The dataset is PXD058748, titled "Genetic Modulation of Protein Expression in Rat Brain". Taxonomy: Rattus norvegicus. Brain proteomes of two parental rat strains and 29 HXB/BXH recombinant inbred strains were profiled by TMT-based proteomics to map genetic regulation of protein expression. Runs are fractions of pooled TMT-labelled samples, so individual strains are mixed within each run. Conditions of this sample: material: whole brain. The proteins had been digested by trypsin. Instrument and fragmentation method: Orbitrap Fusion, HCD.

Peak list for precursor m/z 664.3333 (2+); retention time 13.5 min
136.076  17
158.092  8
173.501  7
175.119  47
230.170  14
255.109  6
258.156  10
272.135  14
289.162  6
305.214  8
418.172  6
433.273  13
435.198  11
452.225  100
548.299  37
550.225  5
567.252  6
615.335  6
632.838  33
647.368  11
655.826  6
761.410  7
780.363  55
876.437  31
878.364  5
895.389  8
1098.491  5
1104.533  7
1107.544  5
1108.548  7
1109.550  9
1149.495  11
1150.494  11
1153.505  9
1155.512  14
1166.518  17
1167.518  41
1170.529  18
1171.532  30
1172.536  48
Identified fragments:
136.076 Y immonium
158.092 y1-NH3
175.119 y1
272.135 y2-NH3
289.162 y2
305.214 tag ion
433.273 b1
435.198 y3-NH3
452.225 y3
548.299 b2
550.225 y4-NH3
567.252 y4
647.368 b3
761.410 b4
780.363 y6
876.437 b5
878.364 y7-NH3
895.389 y7
Best candidate: [+304.2071]-QDVNDYNR
Estimated confidence: 99%
Share of listed intensity explained: 55% | Bonds covered: 7 of 7 | Observed mass: 1326.652 Da